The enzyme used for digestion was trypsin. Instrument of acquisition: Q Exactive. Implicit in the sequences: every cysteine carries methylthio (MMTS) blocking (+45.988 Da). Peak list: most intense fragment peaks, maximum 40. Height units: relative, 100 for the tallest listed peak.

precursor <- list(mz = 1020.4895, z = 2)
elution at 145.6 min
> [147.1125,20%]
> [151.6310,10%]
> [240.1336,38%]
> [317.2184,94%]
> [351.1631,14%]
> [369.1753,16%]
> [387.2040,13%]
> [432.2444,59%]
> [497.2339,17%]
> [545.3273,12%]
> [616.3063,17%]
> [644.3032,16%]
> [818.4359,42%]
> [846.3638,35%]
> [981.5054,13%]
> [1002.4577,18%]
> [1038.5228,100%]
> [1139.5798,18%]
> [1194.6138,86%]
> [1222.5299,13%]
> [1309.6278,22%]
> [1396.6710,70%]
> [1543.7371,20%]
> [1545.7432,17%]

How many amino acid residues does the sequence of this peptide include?
18 residues long.

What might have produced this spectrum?
(pyro)-QKEQFSDGVGYSWIDGLK [0.99]

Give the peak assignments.
m/z 147.1125: y1
m/z 240.1336: b2
m/z 317.2184: y3
m/z 351.1631: b3-H2O
m/z 369.1753: b3
m/z 387.2040: internal SWI
m/z 432.2444: y4
m/z 497.2339: b4
m/z 545.3273: y5
m/z 616.3063: a5
m/z 644.3032: b5
m/z 818.4359: y7
m/z 846.3638: b7
m/z 981.5054: y8
m/z 1002.4577: b9
m/z 1038.5228: y9
m/z 1194.6138: y11
m/z 1222.5299: b11
m/z 1309.6278: y12
m/z 1396.6710: y13
m/z 1543.7371: y14

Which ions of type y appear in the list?
y1, y3, y4, y5, y7, y8, y9, y11, y12, y13 and y14.